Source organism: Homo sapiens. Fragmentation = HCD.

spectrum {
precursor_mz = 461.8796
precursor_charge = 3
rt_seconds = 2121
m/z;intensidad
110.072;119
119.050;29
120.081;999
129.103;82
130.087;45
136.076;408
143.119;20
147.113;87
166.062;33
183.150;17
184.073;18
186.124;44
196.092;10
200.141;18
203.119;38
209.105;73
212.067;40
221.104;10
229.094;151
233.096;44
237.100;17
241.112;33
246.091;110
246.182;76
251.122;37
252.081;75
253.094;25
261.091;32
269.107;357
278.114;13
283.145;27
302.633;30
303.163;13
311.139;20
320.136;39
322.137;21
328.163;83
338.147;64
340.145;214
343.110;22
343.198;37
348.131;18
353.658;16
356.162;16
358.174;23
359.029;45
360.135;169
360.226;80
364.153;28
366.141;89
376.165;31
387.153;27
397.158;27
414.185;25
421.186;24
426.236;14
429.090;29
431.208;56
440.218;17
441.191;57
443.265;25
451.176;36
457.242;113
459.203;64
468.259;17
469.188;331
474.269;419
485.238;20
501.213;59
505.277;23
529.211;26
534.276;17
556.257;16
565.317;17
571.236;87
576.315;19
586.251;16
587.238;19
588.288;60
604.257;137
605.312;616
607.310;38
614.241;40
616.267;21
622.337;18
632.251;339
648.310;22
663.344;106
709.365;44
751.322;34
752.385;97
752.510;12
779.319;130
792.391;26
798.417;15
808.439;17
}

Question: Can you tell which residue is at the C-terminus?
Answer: Lysine, written K.

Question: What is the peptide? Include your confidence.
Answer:
- MHAEYFMNNVK: firm, 99%

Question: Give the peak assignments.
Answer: y1 +K = 147.113, y2 +V = 246.182, y3 +N = 360.226, y4 +N = 474.269, y5 +M = 605.312, y6 +F = 752.385, b2 +MH = 269.107, b3 +A = 340.145, b4 +E = 469.188, b5 +Y = 632.251, b6 +F = 779.319, y1-H2O = 129.103, y1-NH3 = 130.087, y3-NH3 = 343.198, y4-NH3 = 457.242, y5-NH3 = 588.288, b3-H2O = 322.137, b4-H2O = 451.176, b5-H2O = 614.241, a2 = 241.112, a4 = 441.191, a5 = 604.257, a6 = 751.322, internal-HA = 209.105, internal-NN = 229.094, internal-MN = 246.091, internal-YF-CO = 283.145, internal-YF = 311.139, internal-HAE-H2O = 320.136, internal-NNV = 328.163, internal-HAE = 338.147, internal-MNN = 360.135, internal-AEY = 364.153, internal-MNNV = 459.203, internal-HAEY = 501.213, imm(H) = 110.072, imm(F) = 120.081, imm(Y) = 136.076